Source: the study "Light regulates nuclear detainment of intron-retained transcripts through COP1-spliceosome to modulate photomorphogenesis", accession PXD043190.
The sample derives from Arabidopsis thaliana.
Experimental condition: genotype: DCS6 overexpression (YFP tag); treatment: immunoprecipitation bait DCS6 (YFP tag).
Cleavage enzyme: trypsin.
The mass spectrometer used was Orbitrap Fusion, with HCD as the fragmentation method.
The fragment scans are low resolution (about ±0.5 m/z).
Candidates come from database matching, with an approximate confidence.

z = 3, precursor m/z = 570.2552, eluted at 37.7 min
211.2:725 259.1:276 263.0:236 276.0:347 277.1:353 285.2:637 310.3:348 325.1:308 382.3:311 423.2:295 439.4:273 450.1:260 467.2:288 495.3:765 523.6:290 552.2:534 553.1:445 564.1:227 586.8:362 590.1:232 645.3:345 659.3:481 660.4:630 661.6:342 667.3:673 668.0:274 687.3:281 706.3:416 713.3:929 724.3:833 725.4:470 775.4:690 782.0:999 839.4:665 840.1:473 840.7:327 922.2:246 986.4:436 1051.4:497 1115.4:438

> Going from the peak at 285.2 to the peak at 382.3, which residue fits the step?
The step is 97.1; proline (P) has residue mass 97.1 and matches it.

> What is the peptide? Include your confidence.
VANPIVEM[Oxidation]DGDEM[Oxidation]TR
Confidence: confident

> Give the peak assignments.
| m/z | ion |
|---|---|
| 713.3 | y12++ |
| 724.3 | y6 |
| 495.3 | b5 |
| 667.3 | y5 |
| 839.4 | y7 |
| 285.2 | b3 |
| 552.2 | y4 |
| 725.4 | y6 13C |
| 1115.4 | y9 |
| 986.4 | y8 |
| 382.3 | b4 |
| 423.2 | y3 |
| 467.2 | a5 |
| 259.1 | y2-NH3 |

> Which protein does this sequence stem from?
Cytosolic isocitrate dehydrogenase [NADP] (CICDH, Q9SRZ6), residues 8 to 22.

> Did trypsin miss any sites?
No, none.

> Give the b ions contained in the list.
b3, b4 and b5.